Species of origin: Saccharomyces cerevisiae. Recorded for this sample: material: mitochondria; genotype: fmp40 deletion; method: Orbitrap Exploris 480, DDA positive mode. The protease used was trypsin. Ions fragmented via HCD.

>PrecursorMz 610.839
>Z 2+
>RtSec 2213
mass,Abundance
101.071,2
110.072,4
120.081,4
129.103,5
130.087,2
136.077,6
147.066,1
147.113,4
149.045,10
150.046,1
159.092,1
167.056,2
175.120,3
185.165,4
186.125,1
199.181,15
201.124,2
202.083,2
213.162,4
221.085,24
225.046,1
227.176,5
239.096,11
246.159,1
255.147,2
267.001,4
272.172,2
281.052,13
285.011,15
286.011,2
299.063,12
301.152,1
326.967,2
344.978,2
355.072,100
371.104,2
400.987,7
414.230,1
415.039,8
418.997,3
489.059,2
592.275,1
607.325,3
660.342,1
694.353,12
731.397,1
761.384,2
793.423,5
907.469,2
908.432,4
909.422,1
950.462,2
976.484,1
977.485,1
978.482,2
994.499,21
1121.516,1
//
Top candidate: IISNVSSFTPR
Probability: 99%
Modifications: none | Theoretical neutral mass: 1219.6561 Da | Protein: Mitochondrial GTPase 1 (MTG1, Q03151) | Species: Saccharomyces cerevisiae | Precursor neutral mass: 1219.663 Da | Stretches of unproven order: S7-T9
Fragment annotation: F immonium = 120.081 | y1 = 175.120 | a2 = 199.181 | b2 = 227.176 | y2-NH3 = 255.147 | y2 = 272.172 | int. SNV = 301.152 | y5 = 607.325 | y6 = 694.353 | y7 = 793.423 | y8 = 907.469 | y9-H2O = 976.484 | y9-NH3 = 977.485 | y9 = 994.499